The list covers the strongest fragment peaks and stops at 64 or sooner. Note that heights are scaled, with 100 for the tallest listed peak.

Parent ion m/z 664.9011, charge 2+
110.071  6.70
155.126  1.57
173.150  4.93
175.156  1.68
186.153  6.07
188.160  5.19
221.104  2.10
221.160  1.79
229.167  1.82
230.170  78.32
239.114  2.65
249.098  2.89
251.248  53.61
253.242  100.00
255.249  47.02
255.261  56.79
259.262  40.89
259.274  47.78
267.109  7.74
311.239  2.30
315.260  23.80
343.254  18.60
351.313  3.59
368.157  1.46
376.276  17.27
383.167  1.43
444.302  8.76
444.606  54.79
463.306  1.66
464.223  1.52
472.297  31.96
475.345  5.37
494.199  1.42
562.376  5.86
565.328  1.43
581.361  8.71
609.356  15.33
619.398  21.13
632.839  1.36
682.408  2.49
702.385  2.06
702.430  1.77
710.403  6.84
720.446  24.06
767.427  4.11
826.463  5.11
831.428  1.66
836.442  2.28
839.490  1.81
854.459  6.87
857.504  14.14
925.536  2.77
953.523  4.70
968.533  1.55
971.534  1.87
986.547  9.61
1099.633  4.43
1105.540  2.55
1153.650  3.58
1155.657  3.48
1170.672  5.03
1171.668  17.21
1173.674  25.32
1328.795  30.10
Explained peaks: 376.276 y1 +K[TMT6plex], 475.345 y2 +V, 562.376 y3 +S, 619.398 y4 +G, 720.446 y5 +T, 857.504 y6 +H, 986.547 y7 +E, 343.254 b1 +[TMT6plex]-I, 472.297 b2 +E, 609.356 b3 +H, 710.403 b4 +T, 767.427 b5 +G, 854.459 b6 +S, 953.523 b7 +V, 702.430 y5-H2O, 839.490 y6-H2O, 968.533 y7-H2O, 836.442 b6-H2O, 315.260 a1, 444.302 a2, 581.361 a3, 682.408 a4, 826.463 a6, 925.536 a7, 1328.795 parent, 368.157 internal EHT, 383.167 internal HTGS, 110.071 imm H, 230.170 cleaved tag
Best candidate: [TMT6plex]-IEHTGSVK[TMT6plex] - 99%
Mods: a TMT 6/10/11-plex tag on the N-terminus and a TMT 6/10/11-plex tag on K8
Monoisotopic mass: 1327.7865 Da
Precursor error: +0.8 ppm
Explained intensity: 41%
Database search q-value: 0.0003

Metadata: Organism: Mytilus galloprovincialis. The sample: material: oocytes; multiplexed conditions: seawater control, DMSO 1.5 M, ethylene glycol 1.5 M, each cryoprotectant with flash freezing or monitored slow freezing; fraction: 4. Proteolytic enzyme: trypsin. Run on LTQ Orbitrap Elite.